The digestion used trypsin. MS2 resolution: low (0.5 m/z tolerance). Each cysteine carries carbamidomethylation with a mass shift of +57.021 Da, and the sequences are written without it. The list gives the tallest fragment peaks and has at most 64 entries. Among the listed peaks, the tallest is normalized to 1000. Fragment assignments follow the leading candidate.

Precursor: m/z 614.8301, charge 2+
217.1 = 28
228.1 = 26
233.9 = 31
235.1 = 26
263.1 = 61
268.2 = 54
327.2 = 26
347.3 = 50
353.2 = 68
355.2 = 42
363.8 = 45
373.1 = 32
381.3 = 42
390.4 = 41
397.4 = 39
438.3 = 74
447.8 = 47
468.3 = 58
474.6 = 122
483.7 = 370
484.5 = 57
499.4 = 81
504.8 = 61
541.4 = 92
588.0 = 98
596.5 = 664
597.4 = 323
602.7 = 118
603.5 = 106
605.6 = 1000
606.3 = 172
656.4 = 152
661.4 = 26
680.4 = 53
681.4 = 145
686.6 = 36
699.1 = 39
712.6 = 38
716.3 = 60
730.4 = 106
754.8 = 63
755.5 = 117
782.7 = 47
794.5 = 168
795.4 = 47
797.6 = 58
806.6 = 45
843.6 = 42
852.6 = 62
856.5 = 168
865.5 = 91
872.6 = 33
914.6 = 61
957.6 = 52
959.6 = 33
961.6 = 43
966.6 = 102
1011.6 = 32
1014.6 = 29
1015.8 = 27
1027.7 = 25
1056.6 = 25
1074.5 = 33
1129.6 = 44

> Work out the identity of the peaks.
263.1 [b2], 438.3 [y3], 483.7 [y8 2+], 541.4 [y9 2+], 605.6 [precursor-H2O 2+], 681.4 [y5], 794.5 [y6], 795.4 [y6 isotope], 865.5 [y7], 966.6 [y8], 1056.6 [b9-H2O], 1074.5 [b9]

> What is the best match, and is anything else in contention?
FDTAINEFK(+8)K(+8) [0.99]